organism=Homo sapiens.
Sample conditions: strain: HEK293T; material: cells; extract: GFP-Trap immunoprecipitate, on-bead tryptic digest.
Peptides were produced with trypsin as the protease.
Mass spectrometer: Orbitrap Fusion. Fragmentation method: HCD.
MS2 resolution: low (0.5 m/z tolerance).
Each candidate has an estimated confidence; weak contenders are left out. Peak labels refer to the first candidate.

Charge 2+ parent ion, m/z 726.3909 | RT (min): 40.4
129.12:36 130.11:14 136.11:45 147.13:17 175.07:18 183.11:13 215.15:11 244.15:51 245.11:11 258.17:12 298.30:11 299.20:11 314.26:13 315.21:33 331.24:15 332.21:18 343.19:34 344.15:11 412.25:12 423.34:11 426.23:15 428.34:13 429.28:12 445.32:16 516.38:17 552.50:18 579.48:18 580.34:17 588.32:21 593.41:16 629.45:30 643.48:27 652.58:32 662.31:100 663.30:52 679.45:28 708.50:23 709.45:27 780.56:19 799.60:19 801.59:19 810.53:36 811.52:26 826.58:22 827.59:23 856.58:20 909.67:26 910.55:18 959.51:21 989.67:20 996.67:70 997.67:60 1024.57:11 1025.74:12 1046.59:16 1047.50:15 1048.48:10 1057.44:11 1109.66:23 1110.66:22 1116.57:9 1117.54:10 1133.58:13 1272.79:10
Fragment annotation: 147.13 is y1 +K | 332.21 is y3 +KG | 445.32 is y4 +I | 810.53 is y7 +YSD | 909.67 is y8 +V | 996.67 is y9 +S | 1109.66 is y10 +I | 662.31 is y12++ +DV | 129.12 is b2 +AG | 244.15 is b3 +D | 343.19 is b4 +V | 314.26 is y3-H2O | 629.45 is y6-H2O | 315.21 is a4 or y3-NH3 | 428.34 is a5 or y4-NH3 | 136.11 is Imm-Y | 910.55 is y8 iso1
Putative IDs:
  AGDVISVYSDIKGK: 0.99
Modified residues: none
Theoretical neutral mass: 1450.7668 Da
Bonds covered: 9 of 13
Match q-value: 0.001
Measured neutral mass: 1450.767 Da
Stretches of unproven order: A1-G2, Y8-D10, K12-G13